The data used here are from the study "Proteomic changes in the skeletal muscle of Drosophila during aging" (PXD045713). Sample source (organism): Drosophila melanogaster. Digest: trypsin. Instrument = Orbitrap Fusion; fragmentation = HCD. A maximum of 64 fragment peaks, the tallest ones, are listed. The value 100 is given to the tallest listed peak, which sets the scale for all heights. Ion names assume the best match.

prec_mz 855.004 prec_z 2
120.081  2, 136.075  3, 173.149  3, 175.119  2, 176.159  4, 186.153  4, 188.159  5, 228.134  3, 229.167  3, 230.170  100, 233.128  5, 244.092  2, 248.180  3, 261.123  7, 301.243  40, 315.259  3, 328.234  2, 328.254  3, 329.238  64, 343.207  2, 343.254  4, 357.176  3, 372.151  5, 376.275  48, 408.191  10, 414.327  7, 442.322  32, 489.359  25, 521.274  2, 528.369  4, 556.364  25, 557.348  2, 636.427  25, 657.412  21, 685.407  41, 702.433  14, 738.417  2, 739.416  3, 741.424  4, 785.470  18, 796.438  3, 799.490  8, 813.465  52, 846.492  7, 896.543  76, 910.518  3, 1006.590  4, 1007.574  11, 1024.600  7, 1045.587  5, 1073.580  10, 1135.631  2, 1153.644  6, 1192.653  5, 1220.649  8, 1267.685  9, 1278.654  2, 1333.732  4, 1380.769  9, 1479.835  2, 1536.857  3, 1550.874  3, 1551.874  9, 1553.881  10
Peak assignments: y1 +K(tmt) (376.28) | y2 +L (489.36) | y3 +F (636.43) | y4 +Y (799.49) | y5 +P (896.54) | y6 +Q (1024.60) | y7 +E (1153.64) | y8 +N (1267.69) | y9 +I (1380.77) | b1 +(tmt)-V (329.24) | b2 +I (442.32) | b3 +N (556.36) | b4 +E (685.41) | b5 +Q (813.47) | b6 +P (910.52) | b7 +Y (1073.58) | b8 +F (1220.65) | b9 +L (1333.73) | y6-NH3 (1007.57) | y7-H2O (1135.63) | b5-NH3 (796.44) | a1 (301.24) | a2 (414.33) | a3 (528.37) | a4 (657.41) | a5 (785.47) | a7 (1045.59) | a8 (1192.65) | p-NH3²⁺ (846.49) | internal-IN (228.13) | internal-PY-CO (233.13) | internal-NE (244.09) | internal-PY (261.12) | internal-INE (357.18) | internal-NEQ (372.15) | internal-PYF (408.19) | internal-PYFL (521.27) | immonium F (120.08) | immonium Y (136.08) | tag ion (230.17)
Possible sequences:
* (tmt)-VINEQPYFLK(tmt) [0.99]
Modifications: a TMT 6/10/11-plex tag on the N-terminus and a TMT 6/10/11-plex tag on K10; Formula: C76[13C]8H131N15[15N]2O20; Monoisotopic mass: 1707.9965 Da; Bond coverage: 9 of 9; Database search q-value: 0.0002; Source protein: IP12282p (CG13657, Q9VBT4); Location: 180-189; Organism: Drosophila melanogaster; Residues whose order the peaks leave open: none